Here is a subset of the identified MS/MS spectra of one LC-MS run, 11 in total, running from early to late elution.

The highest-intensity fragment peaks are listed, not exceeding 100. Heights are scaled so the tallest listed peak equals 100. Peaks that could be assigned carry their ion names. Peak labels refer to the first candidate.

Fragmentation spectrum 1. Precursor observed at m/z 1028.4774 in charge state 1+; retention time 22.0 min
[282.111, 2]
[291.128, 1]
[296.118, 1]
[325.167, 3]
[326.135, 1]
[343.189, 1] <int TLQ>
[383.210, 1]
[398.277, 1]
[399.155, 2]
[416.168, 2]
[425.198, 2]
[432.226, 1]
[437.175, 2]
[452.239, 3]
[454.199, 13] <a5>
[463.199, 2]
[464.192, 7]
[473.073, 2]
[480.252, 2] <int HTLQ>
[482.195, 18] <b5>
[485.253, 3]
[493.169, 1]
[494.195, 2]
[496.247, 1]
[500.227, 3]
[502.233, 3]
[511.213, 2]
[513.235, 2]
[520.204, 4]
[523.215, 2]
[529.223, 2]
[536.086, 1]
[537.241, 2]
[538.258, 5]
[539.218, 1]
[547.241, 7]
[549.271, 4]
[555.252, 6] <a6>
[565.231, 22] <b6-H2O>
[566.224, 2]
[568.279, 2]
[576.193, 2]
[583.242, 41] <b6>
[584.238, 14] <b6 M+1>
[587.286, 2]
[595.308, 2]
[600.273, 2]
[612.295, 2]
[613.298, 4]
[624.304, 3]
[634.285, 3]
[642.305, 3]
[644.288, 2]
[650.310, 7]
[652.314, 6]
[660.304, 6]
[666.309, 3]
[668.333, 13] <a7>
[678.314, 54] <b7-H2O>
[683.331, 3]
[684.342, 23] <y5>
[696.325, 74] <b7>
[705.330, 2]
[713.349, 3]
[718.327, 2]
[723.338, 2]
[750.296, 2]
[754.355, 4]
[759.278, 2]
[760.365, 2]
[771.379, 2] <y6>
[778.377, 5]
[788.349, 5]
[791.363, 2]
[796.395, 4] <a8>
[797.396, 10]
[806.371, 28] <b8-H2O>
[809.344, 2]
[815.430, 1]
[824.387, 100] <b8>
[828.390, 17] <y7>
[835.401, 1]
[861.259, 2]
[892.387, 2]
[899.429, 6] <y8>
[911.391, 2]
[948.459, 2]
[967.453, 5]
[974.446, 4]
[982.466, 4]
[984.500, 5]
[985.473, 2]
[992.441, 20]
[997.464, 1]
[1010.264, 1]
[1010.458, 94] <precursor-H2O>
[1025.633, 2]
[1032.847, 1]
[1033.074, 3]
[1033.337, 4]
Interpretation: EAGSHTLQW
ID confidence: high
Chemical formula: C45H65N13O15
Theoretical neutral mass: 1027.4723 Da
Intensity explained: 69%
Backbone bonds with an ion: 8 of 8

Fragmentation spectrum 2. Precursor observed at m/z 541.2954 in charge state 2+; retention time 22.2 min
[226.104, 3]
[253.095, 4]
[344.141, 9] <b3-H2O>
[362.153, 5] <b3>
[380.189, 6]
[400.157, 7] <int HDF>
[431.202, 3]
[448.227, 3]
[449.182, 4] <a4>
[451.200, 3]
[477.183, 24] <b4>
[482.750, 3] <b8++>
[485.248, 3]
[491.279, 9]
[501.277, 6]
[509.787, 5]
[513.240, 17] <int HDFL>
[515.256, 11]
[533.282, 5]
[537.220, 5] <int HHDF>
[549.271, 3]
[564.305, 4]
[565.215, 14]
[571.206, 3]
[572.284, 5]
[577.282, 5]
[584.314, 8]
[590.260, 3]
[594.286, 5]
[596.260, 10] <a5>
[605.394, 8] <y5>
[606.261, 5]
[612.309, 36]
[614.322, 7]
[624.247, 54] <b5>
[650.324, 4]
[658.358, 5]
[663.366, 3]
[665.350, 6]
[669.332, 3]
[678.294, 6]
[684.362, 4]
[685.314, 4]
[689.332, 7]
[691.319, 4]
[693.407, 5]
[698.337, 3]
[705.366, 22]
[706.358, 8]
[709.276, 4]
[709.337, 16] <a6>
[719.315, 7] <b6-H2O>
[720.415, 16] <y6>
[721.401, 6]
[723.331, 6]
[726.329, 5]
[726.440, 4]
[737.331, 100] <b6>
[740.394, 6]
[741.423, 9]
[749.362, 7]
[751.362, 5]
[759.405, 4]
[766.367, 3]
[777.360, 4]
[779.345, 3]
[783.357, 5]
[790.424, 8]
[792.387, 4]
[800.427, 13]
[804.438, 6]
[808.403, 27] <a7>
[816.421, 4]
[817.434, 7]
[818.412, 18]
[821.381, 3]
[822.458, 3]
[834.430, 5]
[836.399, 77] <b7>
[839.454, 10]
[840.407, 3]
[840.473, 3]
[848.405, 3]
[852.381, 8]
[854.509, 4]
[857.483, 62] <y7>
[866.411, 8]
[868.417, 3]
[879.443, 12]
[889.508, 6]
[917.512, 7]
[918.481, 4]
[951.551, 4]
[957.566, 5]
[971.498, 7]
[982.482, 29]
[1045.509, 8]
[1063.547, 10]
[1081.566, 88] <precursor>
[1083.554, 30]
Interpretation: SHHDFLVKV
ID confidence: fairly high
Chemical formula: C50H76N14O13
Theoretical neutral mass: 1080.5716 Da
Intensity explained: 50%
Backbone bonds with an ion: 7 of 8

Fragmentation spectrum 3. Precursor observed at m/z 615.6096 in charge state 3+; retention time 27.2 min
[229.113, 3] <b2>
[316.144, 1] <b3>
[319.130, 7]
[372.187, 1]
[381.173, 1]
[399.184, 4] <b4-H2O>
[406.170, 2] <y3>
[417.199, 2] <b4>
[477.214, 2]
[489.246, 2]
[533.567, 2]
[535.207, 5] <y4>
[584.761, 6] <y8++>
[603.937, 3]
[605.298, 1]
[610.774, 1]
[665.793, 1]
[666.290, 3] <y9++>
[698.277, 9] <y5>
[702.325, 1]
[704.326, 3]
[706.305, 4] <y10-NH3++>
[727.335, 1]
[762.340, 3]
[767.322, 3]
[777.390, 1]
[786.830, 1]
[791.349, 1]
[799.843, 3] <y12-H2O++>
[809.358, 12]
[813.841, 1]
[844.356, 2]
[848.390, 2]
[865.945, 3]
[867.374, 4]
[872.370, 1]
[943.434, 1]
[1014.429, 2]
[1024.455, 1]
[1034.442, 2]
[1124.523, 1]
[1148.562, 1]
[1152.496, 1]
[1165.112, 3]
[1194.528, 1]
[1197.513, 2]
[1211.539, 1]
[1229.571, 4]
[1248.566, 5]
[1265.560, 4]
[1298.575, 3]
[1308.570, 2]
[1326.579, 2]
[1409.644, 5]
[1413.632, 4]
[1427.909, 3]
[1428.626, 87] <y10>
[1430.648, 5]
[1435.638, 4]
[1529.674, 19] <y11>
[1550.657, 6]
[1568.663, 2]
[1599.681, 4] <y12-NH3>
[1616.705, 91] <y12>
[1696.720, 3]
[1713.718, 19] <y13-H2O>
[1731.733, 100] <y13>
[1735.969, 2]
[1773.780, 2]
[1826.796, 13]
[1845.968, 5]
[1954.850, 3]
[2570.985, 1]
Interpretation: IDSTPYRQWYESHY
ID confidence: high
Chemical formula: C85H113N21O26
Theoretical neutral mass: 1843.8166 Da
Intensity explained: 70%
Backbone bonds with an ion: 9 of 13

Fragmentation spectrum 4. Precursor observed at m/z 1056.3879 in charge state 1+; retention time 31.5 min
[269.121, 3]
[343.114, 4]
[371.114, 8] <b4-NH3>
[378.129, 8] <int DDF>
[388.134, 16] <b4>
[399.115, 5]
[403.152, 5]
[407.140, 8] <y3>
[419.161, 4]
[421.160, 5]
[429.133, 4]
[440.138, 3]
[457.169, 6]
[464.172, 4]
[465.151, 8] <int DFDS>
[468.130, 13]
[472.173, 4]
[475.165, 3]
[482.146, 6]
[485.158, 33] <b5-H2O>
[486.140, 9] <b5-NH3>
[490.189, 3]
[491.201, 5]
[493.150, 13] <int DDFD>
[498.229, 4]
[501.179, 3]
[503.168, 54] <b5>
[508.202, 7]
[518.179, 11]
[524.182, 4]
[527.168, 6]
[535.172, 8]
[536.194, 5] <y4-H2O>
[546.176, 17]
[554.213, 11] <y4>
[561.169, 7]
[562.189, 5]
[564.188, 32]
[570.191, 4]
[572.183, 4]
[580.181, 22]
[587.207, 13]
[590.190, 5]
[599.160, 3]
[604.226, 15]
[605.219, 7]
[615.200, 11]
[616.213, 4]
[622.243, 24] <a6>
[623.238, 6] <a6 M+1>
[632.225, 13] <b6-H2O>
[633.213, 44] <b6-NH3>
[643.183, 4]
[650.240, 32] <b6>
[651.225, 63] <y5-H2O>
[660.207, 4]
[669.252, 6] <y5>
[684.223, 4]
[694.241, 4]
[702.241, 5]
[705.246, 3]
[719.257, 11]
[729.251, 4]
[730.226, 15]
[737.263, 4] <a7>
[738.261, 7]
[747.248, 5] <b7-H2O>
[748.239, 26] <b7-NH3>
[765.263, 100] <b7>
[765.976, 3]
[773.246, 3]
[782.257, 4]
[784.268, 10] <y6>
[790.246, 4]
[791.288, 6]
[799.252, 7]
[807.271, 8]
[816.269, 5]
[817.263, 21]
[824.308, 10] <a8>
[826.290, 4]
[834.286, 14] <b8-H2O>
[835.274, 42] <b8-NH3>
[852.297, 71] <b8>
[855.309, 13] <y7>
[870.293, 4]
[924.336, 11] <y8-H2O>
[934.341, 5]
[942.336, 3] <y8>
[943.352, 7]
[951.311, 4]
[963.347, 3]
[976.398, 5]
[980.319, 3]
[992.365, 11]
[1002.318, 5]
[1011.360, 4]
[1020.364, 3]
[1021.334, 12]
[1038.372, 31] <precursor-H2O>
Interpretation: NSADDFDSW
ID confidence: high
Chemical formula: C45H57N11O19
Theoretical neutral mass: 1055.3832 Da
Intensity explained: 60%
Backbone bonds with an ion: 8 of 8

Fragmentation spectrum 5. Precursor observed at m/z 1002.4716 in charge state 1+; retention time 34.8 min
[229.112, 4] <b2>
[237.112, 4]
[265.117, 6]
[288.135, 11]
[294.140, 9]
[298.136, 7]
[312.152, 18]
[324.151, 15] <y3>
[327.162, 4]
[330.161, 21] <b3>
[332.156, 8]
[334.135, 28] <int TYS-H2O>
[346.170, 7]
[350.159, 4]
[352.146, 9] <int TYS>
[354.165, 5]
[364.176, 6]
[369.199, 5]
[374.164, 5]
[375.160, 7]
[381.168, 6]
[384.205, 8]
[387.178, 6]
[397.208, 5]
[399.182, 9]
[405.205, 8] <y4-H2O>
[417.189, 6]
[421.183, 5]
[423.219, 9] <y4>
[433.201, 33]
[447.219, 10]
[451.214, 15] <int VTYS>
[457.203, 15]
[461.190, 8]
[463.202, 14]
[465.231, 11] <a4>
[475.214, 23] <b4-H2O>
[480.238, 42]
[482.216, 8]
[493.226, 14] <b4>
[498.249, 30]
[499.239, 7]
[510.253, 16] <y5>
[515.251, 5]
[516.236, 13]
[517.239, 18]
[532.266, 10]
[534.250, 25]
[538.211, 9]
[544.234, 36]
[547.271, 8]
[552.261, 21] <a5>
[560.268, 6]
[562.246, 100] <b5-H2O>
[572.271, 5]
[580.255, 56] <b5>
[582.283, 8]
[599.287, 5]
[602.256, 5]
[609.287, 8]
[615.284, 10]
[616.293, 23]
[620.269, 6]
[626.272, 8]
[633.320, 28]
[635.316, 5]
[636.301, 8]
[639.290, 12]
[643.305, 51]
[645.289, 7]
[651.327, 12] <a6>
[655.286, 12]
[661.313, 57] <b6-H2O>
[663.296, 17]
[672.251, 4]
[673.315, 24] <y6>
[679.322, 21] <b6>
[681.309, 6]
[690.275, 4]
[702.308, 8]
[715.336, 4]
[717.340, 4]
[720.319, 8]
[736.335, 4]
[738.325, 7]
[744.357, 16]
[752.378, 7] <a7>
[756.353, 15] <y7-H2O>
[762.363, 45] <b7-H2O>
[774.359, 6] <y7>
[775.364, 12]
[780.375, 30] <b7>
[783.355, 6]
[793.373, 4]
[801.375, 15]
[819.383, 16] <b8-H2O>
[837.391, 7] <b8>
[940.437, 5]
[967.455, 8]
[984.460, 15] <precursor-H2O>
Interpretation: EVTYSVTGF
ID confidence: high
Chemical formula: C46H67N9O16
Theoretical neutral mass: 1001.4706 Da
Intensity explained: 44%
Backbone bonds with an ion: 7 of 8

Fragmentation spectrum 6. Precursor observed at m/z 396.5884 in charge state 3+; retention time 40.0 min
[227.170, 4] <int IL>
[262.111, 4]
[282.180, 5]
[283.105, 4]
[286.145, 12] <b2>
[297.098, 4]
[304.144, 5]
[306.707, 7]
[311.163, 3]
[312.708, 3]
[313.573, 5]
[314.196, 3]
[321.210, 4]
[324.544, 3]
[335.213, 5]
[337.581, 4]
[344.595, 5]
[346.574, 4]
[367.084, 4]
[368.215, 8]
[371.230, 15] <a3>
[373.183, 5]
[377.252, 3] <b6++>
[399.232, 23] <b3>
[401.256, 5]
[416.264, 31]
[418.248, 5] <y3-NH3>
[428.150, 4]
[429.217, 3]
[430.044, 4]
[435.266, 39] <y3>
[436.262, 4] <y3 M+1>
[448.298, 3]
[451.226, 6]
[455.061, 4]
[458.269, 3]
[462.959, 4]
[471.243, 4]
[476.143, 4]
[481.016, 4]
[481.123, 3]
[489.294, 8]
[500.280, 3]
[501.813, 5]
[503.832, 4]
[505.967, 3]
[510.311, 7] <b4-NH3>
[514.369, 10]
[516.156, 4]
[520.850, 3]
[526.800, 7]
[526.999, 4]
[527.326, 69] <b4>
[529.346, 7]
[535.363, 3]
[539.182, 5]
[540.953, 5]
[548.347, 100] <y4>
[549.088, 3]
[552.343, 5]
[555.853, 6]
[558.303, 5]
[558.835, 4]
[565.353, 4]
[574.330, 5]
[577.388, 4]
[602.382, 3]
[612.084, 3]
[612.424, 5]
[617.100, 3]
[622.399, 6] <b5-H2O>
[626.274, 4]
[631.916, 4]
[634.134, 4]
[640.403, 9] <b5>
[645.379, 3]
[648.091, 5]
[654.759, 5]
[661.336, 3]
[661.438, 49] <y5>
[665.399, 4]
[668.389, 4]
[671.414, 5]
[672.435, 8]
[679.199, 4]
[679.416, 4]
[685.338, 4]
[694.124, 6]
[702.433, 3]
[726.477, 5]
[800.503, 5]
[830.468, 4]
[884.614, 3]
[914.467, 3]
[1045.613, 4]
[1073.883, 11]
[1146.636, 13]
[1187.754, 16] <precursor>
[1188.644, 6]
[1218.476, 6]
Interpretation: REIKILLRF
ID confidence: high
Chemical formula: C56H98N16O12
Theoretical neutral mass: 1186.7550 Da
Intensity explained: 47%
Backbone bonds with an ion: 5 of 8

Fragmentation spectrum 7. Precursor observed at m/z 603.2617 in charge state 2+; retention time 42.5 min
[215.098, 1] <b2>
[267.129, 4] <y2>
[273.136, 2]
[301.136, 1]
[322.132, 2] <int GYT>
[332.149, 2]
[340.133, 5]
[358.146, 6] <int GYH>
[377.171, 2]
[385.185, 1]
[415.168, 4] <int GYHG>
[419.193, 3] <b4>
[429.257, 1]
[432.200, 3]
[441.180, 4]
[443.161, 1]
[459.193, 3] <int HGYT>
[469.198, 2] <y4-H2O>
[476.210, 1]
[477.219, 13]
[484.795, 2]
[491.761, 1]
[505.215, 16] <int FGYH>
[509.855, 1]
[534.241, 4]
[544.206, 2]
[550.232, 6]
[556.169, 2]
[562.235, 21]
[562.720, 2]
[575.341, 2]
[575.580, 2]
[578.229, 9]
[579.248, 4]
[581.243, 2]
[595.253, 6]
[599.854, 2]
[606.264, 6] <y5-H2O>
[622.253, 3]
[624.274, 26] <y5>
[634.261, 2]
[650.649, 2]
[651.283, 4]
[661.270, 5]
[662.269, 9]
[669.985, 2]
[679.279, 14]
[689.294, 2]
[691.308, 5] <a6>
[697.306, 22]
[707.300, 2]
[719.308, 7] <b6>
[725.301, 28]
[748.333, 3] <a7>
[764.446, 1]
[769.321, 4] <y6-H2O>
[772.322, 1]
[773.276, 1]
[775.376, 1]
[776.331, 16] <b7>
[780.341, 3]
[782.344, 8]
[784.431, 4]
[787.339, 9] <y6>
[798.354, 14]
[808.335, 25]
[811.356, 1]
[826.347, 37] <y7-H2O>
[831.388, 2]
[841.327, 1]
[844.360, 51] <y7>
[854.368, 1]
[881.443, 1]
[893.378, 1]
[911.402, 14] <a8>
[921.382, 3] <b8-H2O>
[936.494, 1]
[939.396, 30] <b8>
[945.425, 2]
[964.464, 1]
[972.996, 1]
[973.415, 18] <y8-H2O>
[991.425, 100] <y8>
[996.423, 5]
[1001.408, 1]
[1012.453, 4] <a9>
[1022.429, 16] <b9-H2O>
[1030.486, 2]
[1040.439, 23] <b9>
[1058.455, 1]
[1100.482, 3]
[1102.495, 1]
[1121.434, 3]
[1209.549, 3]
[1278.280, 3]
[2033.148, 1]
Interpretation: DVFGYHGYTF
ID confidence: high
Chemical formula: C59H72N12O16
Theoretical neutral mass: 1204.5189 Da
Intensity explained: 58%
Backbone bonds with an ion: 8 of 9

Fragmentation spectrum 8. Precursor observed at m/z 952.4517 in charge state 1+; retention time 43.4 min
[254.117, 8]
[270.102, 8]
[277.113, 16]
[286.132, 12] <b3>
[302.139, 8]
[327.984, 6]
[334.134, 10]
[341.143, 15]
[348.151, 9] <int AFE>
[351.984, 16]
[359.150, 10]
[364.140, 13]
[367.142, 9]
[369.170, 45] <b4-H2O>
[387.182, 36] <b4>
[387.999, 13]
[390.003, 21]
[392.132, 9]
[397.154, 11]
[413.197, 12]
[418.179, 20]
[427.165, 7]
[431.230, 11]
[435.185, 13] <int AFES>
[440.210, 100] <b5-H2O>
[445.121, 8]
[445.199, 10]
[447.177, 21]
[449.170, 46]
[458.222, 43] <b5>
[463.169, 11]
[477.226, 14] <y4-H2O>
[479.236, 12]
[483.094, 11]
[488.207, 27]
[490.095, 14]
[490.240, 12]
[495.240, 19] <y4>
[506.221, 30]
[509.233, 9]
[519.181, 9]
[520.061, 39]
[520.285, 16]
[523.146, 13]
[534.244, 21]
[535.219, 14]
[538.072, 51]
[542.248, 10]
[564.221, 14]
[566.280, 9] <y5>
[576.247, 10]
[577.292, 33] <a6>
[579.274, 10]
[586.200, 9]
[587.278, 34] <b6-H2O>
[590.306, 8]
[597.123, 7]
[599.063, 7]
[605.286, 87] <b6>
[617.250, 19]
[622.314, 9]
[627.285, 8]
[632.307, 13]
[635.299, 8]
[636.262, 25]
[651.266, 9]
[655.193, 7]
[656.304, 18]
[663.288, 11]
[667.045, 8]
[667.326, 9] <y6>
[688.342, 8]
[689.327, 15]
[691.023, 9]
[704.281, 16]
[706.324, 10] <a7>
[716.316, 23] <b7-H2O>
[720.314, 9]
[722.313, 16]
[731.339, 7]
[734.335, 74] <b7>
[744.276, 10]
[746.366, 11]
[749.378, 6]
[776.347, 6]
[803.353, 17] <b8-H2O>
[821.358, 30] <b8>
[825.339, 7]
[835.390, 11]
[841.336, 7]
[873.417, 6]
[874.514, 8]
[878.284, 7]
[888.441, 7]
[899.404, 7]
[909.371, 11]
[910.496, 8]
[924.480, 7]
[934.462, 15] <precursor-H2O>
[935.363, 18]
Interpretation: DAVTAFESI
ID confidence: high
Chemical formula: C42H65N9O16
Theoretical neutral mass: 951.4549 Da
Intensity explained: 38%
Backbone bonds with an ion: 6 of 8

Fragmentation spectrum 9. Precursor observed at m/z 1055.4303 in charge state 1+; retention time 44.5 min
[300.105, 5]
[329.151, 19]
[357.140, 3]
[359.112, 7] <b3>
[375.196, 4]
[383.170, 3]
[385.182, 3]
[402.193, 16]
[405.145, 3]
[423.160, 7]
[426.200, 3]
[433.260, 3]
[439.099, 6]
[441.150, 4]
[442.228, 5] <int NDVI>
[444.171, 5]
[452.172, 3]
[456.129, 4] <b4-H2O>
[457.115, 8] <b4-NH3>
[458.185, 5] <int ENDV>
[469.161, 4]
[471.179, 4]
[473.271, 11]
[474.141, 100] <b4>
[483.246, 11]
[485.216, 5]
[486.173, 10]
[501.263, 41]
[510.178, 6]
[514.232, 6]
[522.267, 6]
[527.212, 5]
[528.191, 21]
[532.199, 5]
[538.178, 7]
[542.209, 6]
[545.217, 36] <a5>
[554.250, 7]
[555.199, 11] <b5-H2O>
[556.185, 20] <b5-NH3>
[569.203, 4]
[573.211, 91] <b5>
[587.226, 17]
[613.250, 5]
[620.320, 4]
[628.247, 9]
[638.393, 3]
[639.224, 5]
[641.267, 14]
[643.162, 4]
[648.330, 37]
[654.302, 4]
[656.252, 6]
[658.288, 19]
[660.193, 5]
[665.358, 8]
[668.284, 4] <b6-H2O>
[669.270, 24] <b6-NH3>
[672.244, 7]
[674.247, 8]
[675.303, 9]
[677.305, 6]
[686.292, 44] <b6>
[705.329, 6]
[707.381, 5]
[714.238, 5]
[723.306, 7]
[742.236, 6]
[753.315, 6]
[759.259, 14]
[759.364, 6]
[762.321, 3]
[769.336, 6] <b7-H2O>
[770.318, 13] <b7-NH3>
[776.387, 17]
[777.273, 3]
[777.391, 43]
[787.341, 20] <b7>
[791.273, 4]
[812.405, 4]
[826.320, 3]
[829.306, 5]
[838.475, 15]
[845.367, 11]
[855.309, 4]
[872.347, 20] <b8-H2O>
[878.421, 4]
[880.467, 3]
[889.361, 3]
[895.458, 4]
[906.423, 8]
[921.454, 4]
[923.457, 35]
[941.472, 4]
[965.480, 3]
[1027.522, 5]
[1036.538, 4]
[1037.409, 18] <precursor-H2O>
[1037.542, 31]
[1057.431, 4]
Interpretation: DENDVITCF
ID confidence: high
Chemical formula: C44H66N10O18S
Theoretical neutral mass: 1054.4277 Da
Intensity explained: 39%
Backbone bonds with an ion: 5 of 8
Apparently also in the isolation window: TDGKVFQFL [z=1] - b4 at 402.193; b5 at 501.263; b6 at 648.330; b7 at 776.387; y7 at 838.475; b8 at 923.457

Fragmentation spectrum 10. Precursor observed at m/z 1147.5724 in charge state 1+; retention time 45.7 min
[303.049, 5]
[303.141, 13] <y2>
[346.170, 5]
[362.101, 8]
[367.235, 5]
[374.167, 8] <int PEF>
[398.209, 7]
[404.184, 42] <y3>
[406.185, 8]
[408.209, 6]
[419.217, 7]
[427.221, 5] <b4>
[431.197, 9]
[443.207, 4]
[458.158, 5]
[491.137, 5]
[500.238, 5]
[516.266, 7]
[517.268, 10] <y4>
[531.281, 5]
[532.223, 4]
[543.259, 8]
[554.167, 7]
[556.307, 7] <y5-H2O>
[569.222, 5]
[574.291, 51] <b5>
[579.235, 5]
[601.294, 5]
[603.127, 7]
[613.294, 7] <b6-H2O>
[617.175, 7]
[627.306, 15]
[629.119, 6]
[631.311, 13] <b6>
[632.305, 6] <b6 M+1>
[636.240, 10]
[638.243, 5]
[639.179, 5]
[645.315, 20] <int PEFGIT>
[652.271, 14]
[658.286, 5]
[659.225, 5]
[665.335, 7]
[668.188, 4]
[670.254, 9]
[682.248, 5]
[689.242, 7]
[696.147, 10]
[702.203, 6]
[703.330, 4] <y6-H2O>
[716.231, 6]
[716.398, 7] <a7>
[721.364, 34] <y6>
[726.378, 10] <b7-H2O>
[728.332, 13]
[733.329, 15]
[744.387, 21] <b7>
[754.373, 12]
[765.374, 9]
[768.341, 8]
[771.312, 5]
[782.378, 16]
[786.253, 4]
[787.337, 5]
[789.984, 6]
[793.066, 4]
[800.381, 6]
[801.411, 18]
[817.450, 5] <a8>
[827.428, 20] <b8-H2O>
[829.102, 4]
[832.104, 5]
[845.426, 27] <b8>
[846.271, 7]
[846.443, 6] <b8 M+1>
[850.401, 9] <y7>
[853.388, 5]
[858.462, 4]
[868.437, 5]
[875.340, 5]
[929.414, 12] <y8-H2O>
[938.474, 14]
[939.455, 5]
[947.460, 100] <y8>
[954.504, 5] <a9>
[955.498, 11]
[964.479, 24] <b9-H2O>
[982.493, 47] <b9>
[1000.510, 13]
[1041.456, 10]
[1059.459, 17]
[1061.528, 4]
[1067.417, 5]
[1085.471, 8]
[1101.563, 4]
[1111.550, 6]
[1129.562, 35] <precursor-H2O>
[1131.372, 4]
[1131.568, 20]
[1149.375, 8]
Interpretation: SLPEFGITHF
ID confidence: high
Chemical formula: C55H78N12O15
Theoretical neutral mass: 1146.5710 Da
Intensity explained: 50%
Backbone bonds with an ion: 8 of 9

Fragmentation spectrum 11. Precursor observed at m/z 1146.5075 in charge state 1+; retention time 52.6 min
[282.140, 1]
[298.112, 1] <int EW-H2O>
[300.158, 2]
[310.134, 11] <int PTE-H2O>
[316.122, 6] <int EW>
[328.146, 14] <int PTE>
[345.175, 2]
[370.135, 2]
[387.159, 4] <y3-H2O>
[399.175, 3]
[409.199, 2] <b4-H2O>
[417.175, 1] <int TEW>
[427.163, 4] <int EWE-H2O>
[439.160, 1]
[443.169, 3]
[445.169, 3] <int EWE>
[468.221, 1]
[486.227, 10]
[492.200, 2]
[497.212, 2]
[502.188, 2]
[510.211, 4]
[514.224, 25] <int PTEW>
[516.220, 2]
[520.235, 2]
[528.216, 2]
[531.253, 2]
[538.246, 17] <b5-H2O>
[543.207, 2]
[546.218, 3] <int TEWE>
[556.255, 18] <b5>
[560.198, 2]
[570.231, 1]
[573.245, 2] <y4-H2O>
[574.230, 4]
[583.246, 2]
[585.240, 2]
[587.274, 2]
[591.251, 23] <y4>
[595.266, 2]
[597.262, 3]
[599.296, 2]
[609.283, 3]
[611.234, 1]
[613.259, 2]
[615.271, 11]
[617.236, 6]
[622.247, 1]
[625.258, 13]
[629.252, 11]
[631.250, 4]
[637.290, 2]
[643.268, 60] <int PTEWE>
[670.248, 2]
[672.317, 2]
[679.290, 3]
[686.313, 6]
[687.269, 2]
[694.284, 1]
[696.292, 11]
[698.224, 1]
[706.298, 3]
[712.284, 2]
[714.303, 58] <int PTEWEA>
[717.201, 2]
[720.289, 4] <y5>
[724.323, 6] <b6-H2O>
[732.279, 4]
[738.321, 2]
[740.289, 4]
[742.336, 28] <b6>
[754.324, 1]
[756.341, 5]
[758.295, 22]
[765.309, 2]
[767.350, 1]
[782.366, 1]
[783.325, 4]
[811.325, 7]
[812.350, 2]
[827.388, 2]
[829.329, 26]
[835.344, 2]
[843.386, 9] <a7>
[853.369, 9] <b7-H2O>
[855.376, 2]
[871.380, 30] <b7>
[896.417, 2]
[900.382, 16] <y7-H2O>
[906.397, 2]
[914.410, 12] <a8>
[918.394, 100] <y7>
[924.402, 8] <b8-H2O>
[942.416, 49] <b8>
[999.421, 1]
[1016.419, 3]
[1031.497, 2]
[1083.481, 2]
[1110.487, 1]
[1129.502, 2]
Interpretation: DIPTEWEAW
ID confidence: high
Chemical formula: C54H71N11O17
Theoretical neutral mass: 1145.5029 Da
Intensity explained: 67%
Backbone bonds with an ion: 6 of 8

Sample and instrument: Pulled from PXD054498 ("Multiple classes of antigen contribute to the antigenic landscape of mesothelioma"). Species sampled: Homo sapiens. Sample details: material: pleural effusion cells; clinical group: epithelioid malignant pleural mesothelioma; extract: HLA class I peptides (W6/32 immunoprecipitation). Was there a digestion step? No, the peptides were measured without protease treatment. Tandem mass spectra were obtained on Bruker Daltonics timsTOF series.